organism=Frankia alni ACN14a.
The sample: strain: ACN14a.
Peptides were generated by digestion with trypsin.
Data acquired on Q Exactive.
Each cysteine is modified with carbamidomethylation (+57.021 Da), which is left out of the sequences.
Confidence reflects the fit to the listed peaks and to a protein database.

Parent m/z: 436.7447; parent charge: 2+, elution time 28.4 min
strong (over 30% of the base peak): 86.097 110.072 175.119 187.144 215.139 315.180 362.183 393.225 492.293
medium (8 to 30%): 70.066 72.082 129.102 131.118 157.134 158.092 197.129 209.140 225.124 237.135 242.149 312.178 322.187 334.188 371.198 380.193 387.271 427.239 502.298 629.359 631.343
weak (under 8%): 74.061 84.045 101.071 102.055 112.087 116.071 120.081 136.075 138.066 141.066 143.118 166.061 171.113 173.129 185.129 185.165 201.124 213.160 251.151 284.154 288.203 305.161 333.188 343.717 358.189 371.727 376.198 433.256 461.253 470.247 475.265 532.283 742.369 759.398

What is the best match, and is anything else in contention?
1. LQEDVLR (confidence 0.98)

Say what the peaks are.
imm. L/I = 86.097, y1 = 175.119, y5 = 631.343, imm. V = 72.082, y1-NH3 = 158.092, y3 = 387.271, b2 = 242.149, b2-NH3 = 225.124, y4 = 502.298, imm. E = 102.055, imm. R-NH3 = 112.087, imm. Q = 101.071, y2 = 288.203, imm. E-H2O = 84.045, y6-NH3 = 742.369, y6 = 759.398